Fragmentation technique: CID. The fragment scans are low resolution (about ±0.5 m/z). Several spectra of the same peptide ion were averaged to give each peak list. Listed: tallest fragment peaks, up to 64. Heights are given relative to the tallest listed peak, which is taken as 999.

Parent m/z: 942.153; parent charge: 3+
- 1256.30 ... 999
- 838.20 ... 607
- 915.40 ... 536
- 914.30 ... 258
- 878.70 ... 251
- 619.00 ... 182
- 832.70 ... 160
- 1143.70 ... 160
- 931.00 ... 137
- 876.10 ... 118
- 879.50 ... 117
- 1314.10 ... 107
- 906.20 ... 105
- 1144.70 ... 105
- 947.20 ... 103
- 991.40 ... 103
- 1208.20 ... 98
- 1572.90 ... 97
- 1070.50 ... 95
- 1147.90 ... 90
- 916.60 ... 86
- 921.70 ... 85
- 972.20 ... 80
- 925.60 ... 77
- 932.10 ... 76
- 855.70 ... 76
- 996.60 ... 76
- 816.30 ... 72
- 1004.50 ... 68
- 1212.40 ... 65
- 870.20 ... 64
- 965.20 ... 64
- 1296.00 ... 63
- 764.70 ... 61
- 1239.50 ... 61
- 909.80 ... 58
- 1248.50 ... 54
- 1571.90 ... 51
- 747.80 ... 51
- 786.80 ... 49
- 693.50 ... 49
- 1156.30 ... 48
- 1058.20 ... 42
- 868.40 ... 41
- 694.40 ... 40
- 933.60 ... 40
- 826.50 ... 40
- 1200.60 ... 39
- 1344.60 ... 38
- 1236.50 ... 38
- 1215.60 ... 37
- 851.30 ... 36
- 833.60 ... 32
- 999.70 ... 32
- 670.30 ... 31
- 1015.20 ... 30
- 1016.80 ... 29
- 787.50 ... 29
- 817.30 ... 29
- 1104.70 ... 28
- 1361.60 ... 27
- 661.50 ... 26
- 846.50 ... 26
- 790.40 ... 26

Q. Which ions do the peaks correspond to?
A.
- b8-NH3, 816.30
- b8-NH3 isotope, 817.30
- y23+++, 838.20
- y24+++, 876.10
- b9-H2O, 914.30
- b9-NH3, 915.40
- b9-NH3 isotope, 916.60
- y17++, 947.20
- y9, 991.40
- y18++, 996.60
- y19++, 1070.50
- y10, 1104.70
- y20++, 1143.70
- b21++, 1147.90
- y11-H2O, 1215.60
- b12-NH3, 1236.50
- y23++, 1256.30
- y12-NH3, 1344.60
- y12, 1361.60
- y14, 1571.90

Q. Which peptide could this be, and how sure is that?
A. QANPGAM(+15.99)FVPSHPLQELLNAYQALAK, 99%